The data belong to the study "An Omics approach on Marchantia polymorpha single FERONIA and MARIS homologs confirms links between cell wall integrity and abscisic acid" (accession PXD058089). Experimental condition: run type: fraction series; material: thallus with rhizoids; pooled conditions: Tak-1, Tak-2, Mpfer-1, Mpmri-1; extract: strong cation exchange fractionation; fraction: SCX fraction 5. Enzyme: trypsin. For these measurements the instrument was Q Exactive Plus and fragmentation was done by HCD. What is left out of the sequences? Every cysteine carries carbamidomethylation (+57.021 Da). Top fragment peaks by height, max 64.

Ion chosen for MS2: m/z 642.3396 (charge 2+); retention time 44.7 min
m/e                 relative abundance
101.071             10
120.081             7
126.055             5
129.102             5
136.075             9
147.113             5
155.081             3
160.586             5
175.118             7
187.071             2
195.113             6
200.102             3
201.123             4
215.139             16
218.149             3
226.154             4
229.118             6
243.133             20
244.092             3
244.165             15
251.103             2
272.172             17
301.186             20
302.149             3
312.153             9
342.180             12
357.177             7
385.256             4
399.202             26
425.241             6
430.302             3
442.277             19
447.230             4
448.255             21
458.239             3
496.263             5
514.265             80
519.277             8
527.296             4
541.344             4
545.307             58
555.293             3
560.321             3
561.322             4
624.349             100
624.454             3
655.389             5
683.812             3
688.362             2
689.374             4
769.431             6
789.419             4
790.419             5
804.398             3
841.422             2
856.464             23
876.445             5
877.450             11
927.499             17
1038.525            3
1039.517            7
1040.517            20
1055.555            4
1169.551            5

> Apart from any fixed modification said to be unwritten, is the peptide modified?
No modifications to list.

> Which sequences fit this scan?
  LDQASNNVGLPR: 99%

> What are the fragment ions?
y8 856.464, y4 442.277, y2 272.172, y9 927.499, imm. Q 101.071, y10-H2O(2+) 519.277, b3 357.177, y1 175.118, y7 769.431, b2 229.118, y6 655.389, y10 1055.555, y3 385.256, a2 201.123, y5 541.344, y10-NH3 1038.525

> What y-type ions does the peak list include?
y1, y2, y3, y4, y5, y6, y7, y8, y9 and y10.

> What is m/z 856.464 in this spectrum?
For m/z 856.464, the assignment is y8: the last 8 residues (SNNVGLPR), charge 1+.

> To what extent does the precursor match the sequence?
The computed m/z is 642.3388; the error is therefore +1.3 ppm.